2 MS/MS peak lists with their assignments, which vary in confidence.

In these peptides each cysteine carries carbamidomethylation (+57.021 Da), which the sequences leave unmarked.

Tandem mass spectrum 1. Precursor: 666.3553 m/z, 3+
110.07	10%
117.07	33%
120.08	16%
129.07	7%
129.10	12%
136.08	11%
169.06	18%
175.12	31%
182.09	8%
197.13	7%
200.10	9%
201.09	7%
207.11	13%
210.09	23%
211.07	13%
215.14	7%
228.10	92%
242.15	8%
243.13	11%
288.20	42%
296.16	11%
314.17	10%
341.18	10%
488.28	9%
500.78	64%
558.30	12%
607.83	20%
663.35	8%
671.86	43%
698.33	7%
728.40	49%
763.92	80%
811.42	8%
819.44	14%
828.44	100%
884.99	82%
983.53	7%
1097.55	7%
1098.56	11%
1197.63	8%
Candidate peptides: unassigned
Neutral mass: 1996.044 Da

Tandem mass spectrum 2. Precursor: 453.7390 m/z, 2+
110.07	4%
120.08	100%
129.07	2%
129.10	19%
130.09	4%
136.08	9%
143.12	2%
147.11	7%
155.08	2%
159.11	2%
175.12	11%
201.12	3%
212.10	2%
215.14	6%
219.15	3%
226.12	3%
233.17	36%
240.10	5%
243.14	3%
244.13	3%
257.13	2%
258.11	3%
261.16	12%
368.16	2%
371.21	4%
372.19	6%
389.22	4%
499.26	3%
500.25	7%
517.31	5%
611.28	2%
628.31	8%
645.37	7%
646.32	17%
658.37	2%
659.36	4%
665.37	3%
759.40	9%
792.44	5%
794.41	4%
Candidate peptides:
- FLEQQNK - moderate, 75%
Neutral mass: 905.463 Da
Peaks accounted for: 120.08 -> imm. F; 233.17 -> a(2); 129.10 -> y(1)-H2O; 646.32 -> b(5); 261.16 -> b(2); 759.40 -> y(6); 628.31 -> b(5)-H2O; 147.11 -> y(1); 500.25 -> b(4)-H2O; 372.19 -> b(3)-H2O; 240.10 -> int EQ-H2O; 371.21 -> y(3)-H2O; 130.09 -> y(1)-NH3; 389.22 -> y(3); 499.26 -> y(4)-H2O; 258.11 -> int EQ; 244.13 -> y(2)-NH3; 257.13 -> int QQ

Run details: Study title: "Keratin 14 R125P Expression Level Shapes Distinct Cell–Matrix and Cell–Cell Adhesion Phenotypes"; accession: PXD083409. Species sampled: Homo sapiens. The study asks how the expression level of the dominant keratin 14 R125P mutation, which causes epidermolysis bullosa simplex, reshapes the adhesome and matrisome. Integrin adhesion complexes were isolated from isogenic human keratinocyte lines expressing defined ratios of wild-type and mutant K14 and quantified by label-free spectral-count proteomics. Cells grown 72 h, crosslinked with DTBP, lysed in RIPA, cell bodies washed off, adhesion complexes scraped, acetone-precipitated, in-gel trypsin digested; nanoLC-MS/MS (UltiMate 3000, Q Exactive HF, 60 min gradient), Mascot/Scaffold spectral counting. Sample details: material: integrin adhesion complexes from keratinocytes; time: 72 h culture; extract: DTBP-crosslinked integrin adhesion complex isolation, in-gel trypsin digestion. For digestion, trypsin was used. Tandem mass spectra were obtained on Q Exactive HF.